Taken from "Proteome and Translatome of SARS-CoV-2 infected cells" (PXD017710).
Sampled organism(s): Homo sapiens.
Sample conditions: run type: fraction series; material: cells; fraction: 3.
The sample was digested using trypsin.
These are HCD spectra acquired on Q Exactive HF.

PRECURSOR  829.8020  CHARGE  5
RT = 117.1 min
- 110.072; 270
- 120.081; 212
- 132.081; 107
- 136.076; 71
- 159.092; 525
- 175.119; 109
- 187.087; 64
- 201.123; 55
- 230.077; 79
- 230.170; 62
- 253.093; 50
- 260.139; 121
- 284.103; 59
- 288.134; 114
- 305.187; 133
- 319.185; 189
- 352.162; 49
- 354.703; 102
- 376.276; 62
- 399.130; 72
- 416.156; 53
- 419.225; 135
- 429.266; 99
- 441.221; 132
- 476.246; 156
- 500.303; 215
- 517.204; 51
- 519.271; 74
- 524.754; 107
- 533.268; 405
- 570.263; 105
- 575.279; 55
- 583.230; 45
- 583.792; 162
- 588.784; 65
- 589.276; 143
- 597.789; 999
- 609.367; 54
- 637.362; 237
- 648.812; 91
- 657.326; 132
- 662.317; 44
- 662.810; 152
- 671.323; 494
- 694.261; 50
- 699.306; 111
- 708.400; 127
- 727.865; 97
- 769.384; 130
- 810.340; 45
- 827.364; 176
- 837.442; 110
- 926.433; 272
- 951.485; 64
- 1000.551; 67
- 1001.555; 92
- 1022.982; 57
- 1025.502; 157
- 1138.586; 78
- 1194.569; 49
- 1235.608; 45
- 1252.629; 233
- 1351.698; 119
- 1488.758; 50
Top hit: [TMT6plex]-AQAHAENNEFITWNDIQAC[Carbamidomethyl]VDHVNLVVQEEHER
Reliability: confident, 99%
Modifications: a TMT 6/10/11-plex tag on the N-terminus and carbamidomethylation on C19
Formula: C175[13C]4H271N52[15N]O59S
Explained intensity: 84%
Cleavages seen: 21 of 32
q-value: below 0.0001
Protein: Ras GTPase-activating-like protein IQGAP1 (IQGAP1, P46940)
Residues: 506-538
Protein's organism: Homo sapiens
Order not shown by the fragments: A1-Q2, T12-D21, H31-E32
Assigned peaks:
- 110.072; 270 <immonium H>
- 120.081; 212 <immonium F>
- 132.081; 107 <unknown>
- 136.076; 71 <unknown>
- 159.092; 525 <immonium W>
- 175.119; 109 <y1>
- 187.087; 64 <unknown>
- 201.123; 55 <unknown>
- 230.077; 79 <int(ND)>
- 230.170; 62 <whole tag>
- 253.093; 50 <int(DH)>
- 260.139; 121 <int(TW-CO)>
- 284.103; 59 <unknown>
- 288.134; 114 <int(TW)>
- 305.187; 133 <unknown>
- 319.185; 189 <b4²⁺>
- 352.162; 49 <int(VDH)>
- 354.703; 102 <b5²⁺>
- 376.276; 62 <unknown>
- 399.130; 72 <unknown>
- 416.156; 53 <int(WND)>
- 419.225; 135 <b6²⁺>
- 429.266; 99 <b2>
- 441.221; 132 <y3>
- 476.246; 156 <b7²⁺>
- 500.303; 215 <b3>
- 517.204; 51 <int(TWND)>
- 519.271; 74 <unknown>
- 524.754; 107 <b8-NH3²⁺>
- 533.268; 405 <b8²⁺>
- 570.263; 105 <y4>
- 575.279; 55 <unknown>
- 583.230; 45 <unknown>
- 583.792; 162 <unknown>
- 588.784; 65 <b9-H2O²⁺>
- 589.276; 143 <b9-NH3²⁺>
- 597.789; 999 <b9²⁺>
- 609.367; 54 <a4>
- 637.362; 237 <b4>
- 648.812; 91 <unknown>
- 657.326; 132 <unknown>
- 662.317; 44 <b10-H2O²⁺>
- 662.810; 152 <b10-NH3²⁺>
- 671.323; 494 <b10²⁺>
- 694.261; 50 <unknown>
- 699.306; 111 <y5>
- 708.400; 127 <b5>
- 727.865; 97 <b11²⁺>
- 769.384; 130 <b12-H2O²⁺>
- 810.340; 45 <y6-NH3>
- 827.364; 176 <y6>
- 837.442; 110 <b6>
- 926.433; 272 <y7>
- 951.485; 64 <b7>
- 1000.551; 67 <unknown>
- 1001.555; 92 <unknown>
- 1022.982; 57 <y17-NH3²⁺>
- 1025.502; 157 <y8>
- 1138.586; 78 <y9>
- 1194.569; 49 <b9>
- 1235.608; 45 <unknown>
- 1252.629; 233 <y10>
- 1351.698; 119 <y11>
- 1488.758; 50 <y12>